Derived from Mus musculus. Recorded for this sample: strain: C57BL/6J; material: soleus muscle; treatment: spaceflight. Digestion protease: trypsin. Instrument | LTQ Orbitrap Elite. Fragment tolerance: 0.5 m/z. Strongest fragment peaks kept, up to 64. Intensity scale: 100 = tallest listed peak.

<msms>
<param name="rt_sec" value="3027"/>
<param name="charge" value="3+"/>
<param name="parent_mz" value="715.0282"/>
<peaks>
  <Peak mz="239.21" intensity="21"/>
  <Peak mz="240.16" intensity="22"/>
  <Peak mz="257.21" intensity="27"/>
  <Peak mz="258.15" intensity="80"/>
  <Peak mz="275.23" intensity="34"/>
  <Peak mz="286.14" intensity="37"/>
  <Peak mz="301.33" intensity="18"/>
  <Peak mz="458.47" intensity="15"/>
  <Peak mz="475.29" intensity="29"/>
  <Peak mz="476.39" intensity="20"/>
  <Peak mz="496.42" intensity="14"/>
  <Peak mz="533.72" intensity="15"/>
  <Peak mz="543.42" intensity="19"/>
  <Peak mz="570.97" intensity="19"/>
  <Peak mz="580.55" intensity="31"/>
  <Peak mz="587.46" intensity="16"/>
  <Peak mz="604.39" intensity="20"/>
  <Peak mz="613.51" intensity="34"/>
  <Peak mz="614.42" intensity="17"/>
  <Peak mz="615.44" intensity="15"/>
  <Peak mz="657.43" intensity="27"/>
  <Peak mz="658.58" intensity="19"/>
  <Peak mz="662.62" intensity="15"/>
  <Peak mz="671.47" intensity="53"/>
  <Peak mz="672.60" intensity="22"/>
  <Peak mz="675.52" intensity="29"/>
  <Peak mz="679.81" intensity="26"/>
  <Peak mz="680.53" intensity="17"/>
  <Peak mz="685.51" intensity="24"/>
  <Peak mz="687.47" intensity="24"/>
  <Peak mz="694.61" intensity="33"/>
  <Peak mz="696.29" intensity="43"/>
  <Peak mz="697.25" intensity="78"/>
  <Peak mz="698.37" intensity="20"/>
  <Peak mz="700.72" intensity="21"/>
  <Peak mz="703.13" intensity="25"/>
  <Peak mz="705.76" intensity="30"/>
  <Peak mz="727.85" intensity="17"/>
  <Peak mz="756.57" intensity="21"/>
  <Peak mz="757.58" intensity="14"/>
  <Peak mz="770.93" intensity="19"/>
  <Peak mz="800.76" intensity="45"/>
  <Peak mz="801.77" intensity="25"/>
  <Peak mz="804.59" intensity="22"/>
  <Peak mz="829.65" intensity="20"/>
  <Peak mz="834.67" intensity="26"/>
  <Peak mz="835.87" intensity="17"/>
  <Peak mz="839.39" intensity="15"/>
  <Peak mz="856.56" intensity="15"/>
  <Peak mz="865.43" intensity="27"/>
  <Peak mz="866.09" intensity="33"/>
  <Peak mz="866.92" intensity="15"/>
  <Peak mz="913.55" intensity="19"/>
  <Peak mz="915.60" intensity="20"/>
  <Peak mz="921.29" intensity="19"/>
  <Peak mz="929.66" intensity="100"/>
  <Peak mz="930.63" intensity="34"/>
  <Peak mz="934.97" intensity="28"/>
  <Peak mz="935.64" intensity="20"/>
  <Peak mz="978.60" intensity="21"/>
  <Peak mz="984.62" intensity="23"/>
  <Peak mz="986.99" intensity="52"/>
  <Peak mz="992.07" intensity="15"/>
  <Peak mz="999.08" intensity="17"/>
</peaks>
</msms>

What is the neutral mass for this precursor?
(m/z − 1.00728) × 3 = 2142.063 Da.

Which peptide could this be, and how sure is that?
(cam)-LDKENVLDRAEQAEAEQK
Confidence in the match: 85%

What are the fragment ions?
* 275.23 = y2
* 475.29 = y4
* 604.39 = y5
* 675.52 = y6
* 580.55 = y10^2
* 694.61 = y12^2
* 800.76 = y14^2
* 865.43 = y15^2
* 929.66 = y16^2
* 986.99 = y17^2
* 286.14 = b2
* 984.62 = b8
* 570.97 = b9^2
* 934.97 = b16^2
* 999.08 = b17^2
* 257.21 = y2-18
* 258.15 = a2
* 657.43 = b5 or y6-18